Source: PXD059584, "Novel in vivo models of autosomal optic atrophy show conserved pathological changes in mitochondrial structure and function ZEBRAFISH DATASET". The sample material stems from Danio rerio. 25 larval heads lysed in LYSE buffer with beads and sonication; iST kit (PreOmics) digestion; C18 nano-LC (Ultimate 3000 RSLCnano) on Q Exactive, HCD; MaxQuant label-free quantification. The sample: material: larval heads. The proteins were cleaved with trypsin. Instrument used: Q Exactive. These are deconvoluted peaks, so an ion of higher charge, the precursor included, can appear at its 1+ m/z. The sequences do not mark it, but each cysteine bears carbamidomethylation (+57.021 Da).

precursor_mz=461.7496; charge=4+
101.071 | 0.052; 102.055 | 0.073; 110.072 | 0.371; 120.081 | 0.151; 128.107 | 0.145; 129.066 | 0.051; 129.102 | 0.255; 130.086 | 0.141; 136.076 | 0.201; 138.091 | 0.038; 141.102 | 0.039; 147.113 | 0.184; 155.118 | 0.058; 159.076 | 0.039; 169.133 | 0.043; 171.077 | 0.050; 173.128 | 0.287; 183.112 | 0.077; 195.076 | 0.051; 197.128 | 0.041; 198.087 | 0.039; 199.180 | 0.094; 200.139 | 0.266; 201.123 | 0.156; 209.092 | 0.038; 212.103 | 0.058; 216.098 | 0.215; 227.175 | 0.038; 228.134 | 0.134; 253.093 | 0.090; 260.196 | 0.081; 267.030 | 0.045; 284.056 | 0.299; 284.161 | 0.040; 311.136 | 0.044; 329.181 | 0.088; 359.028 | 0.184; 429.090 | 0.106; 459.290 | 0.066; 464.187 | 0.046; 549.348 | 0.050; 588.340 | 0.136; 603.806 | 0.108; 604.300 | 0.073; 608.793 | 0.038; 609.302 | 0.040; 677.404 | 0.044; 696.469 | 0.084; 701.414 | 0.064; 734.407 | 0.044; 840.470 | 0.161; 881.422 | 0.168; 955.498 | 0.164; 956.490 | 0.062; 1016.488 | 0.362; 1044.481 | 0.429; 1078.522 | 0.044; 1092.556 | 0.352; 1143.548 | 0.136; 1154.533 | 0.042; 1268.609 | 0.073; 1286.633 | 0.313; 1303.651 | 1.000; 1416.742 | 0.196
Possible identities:
- VTNLIPNHDYQFRVK 0.99
Modifications: none; Elemental formula: C84H130N24O23; Monoisotopic mass: 1842.9741 Da; Precursor error: -2.6 ppm; Share of listed intensity explained: 62%; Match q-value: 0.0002; Protein match: Titin isoform X1 (ttn.2, A0AC58GHF7); Protein positions: 17150-17164; Protein's organism: Danio rerio; Neutral mass: 1842.969 Da
Peak annotations: 147.113 -> y1, 549.348 -> y4, 677.404 -> y5, 840.470 -> y6, 955.498 -> y7, 1092.556 -> y8, 603.806 -> y9++, 1303.651 -> y10, 1416.742 -> y11, 201.123 -> b2, 129.102 -> y1-H2O, 130.086 -> y1-NH3, 1286.633 -> y10-NH3, 183.112 -> b2-H2O, 173.128 -> a2, 198.087 -> int TN-H2O, 199.180 -> int LI-CO, 200.139 -> int NL-CO, 212.103 -> int PN, 216.098 -> int TN, 227.175 -> int LI, 228.134 -> int NL, 253.093 -> int HD, 329.181 -> int TNL, 464.187 -> int PNHD, 101.071 -> imm. Q, 110.072 -> imm. H, 120.081 -> imm. F, 136.076 -> imm. Y